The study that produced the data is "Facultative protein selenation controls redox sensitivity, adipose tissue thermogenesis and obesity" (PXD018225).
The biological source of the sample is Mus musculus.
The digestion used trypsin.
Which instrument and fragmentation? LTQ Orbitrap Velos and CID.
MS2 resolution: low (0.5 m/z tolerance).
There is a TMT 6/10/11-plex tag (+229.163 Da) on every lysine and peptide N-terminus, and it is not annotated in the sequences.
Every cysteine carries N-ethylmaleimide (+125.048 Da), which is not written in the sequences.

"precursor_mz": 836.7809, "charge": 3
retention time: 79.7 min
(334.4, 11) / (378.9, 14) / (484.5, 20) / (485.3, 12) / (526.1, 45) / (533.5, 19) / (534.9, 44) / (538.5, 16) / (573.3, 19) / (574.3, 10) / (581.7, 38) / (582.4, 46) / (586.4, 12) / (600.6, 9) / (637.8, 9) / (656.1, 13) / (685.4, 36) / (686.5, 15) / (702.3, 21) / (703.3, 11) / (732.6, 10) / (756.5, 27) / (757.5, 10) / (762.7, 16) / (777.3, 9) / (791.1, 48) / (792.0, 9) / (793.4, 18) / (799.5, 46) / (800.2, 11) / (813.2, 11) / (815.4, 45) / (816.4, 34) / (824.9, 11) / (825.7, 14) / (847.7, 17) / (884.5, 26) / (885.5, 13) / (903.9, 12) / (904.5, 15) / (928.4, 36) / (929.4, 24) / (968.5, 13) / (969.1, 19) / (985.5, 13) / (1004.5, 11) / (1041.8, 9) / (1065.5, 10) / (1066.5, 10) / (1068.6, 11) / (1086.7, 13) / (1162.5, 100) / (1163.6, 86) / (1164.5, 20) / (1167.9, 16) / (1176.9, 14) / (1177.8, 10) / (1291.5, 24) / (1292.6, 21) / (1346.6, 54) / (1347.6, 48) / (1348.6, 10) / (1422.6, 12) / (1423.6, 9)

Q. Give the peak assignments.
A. 573.3 y4, 581.7 y9++, 586.4 b4, 685.4 b5, 686.5 b5 13C, 702.3 y5, 703.3 y5 13C, 756.5 b6, 757.5 b6 13C, 762.7 y12++, 791.1 b13++, 813.2 y13++, 815.4 y6, 847.7 b14++, 884.5 b7, 885.5 b7 13C, 928.4 y7, 929.4 y7 13C, 968.5 b16++ or b8-NH3, 985.5 b8, 1065.5 y8, 1068.6 b9-H2O, 1086.7 b9, 1162.5 y9, 1163.6 y9 13C, 1167.9 b19++, 1291.5 y10, 1292.6 y10 13C, 1346.6 b11, 1347.6 b11 13C, 1422.6 y11, 1423.6 y11 13C

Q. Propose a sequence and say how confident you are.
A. VGVTVAQTTMEPHLLEACVR [very strong]

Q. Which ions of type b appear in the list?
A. b4, b5, b6, b7, b8, b9, b11, b13, b14 and b19.

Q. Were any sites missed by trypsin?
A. No site was missed.